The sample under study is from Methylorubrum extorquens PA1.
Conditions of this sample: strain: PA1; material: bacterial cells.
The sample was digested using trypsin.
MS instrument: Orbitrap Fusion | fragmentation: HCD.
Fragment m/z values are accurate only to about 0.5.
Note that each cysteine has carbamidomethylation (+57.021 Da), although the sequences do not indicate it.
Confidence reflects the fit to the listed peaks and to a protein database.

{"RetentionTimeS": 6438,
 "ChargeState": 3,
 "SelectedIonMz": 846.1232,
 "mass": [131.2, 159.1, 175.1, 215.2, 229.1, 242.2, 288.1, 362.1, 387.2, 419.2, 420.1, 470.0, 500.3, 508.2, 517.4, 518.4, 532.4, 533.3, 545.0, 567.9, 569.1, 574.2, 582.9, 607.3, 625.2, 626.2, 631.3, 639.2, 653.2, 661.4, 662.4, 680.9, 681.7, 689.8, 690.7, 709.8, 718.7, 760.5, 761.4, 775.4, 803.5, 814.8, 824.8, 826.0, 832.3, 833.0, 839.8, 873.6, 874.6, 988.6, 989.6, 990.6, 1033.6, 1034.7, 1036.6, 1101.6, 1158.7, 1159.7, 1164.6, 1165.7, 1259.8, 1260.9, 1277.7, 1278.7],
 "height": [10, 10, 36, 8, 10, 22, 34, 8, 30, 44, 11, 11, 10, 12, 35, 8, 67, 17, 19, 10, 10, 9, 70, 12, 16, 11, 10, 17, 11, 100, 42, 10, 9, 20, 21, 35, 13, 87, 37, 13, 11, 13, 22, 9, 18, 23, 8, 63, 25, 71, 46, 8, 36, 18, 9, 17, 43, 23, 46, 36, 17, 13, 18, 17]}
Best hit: LQVEHPVTEMITGLDLVELMIR, 0.99
Modifications: none | Chemical formula: C112H190N28O34S2 | Mass error: +1.5 ppm
Labelled peaks: 661.4 = y5, 760.5 = y6, 988.6 = y8, 582.9 = b10^2, 532.4 = y4, 873.6 = y7, 1164.6 = b10, 989.6 = y8 M+1, 419.2 = y3, 1158.7 = y10, 662.4 = y5 M+1, 761.4 = y6 M+1, 175.1 = y1, 1165.7 = b10 M+1, 1033.6 = b9, 517.4 = b9^2, 288.1 = y2, 874.6 = y7 M+1, 1159.7 = y10 M+1, 242.2 = b2, 689.8 = b12^2 or y18^3, 832.3 = b15^2, 1034.7 = b9 M+1, 1277.7 = b11, 1101.6 = y9, 1259.8 = y11, 639.2 = b11^2, 533.3 = y4 M+1, 1278.7 = b11 M+1, 1260.9 = y11 M+1, 718.7 = b13^2, 607.3 = b5, 803.5 = b7, 420.1 = y3 M+1, 680.9 = b12-18^2